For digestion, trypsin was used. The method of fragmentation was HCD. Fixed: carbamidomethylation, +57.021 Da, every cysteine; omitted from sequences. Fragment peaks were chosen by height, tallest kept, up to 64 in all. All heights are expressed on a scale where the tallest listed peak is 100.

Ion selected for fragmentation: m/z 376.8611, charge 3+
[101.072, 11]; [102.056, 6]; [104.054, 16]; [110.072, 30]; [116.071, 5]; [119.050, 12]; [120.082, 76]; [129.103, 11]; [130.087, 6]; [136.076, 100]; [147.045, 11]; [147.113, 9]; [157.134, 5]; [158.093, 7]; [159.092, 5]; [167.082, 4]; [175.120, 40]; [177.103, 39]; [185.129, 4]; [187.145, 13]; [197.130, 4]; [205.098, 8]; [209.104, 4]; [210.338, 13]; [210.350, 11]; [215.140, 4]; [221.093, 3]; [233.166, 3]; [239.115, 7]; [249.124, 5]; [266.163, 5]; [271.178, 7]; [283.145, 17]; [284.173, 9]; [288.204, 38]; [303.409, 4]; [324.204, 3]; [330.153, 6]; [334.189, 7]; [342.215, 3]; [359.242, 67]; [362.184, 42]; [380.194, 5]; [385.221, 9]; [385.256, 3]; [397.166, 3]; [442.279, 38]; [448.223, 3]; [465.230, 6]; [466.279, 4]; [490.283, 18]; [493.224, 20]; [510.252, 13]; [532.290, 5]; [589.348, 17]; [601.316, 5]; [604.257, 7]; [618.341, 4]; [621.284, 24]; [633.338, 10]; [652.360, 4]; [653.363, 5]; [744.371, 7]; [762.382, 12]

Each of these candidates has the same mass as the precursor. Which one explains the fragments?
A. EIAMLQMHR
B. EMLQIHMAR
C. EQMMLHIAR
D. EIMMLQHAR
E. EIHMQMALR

(E)

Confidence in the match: very high
Explained peaks:
  359.242 y3
  362.184 b3-H2O
  175.120 y1
  288.204 y2
  110.072 immonium H
  621.284 b5-H2O
  493.224 b4-H2O
  490.283 y4
  104.054 immonium M
  510.252 int. IHMQ
  101.072 immonium Q
  271.178 y2-NH3
  158.093 y1-NH3
  102.056 a1
  380.194 b3
  601.316 y5-NH3
  215.140 a2
  618.341 y5
  342.215 y3-NH3
  397.166 int. HMQ